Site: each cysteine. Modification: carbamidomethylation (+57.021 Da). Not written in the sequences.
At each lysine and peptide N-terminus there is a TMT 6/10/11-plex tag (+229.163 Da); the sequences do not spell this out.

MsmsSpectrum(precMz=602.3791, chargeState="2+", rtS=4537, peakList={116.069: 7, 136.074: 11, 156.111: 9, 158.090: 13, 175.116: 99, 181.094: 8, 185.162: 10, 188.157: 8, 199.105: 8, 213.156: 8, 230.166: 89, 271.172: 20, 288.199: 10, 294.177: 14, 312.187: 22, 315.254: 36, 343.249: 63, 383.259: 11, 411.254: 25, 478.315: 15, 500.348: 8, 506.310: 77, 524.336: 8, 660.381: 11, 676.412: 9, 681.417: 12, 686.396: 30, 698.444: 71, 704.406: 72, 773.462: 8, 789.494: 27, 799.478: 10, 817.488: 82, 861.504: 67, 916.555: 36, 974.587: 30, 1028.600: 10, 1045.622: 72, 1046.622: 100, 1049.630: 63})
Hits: {"LYPTLVIR": "secure"}
Chemical formula: C55[13C]4H99N12[15N]O13; Bonds covered: 6 of 7; From protein: Elongator complex protein 3 (Elp3, Q9CZX0); Position in protein: 317-324; Order taken from the database: P3-T4
Peak assignments: 175.116 (y1), 288.199 (y2), 500.348 (y4), 698.444 (y6), 861.504 (y7), 343.249 (b1), 506.310 (b2), 704.406 (b4), 817.488 (b5), 916.555 (b6), 158.090 (y1-NH3), 271.172 (y2-NH3), 681.417 (y6-NH3), 686.396 (b4-H2O), 799.478 (b5-H2O), 315.254 (a1), 478.315 (a2), 676.412 (a4), 789.494 (a5), 181.094 (int PT-H2O), 185.162 (int LV-CO), 199.105 (int PT), 213.156 (int LV), 294.177 (int PTL-H2O), 312.187 (int PTL), 411.254 (int PTLV), 524.336 (int PTLVI), 136.074 (imm. Y), 230.166 (tag ion)

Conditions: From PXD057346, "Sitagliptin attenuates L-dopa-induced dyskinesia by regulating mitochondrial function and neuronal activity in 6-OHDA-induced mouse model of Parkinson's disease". The sample derives from Mus musculus. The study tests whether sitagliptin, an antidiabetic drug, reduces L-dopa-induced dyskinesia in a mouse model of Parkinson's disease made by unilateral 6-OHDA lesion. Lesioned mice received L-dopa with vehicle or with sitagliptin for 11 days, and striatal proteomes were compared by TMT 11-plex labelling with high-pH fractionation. Protease used: trypsin. The fragmentation method was HCD, and the measurements were made on Orbitrap Exploris 240.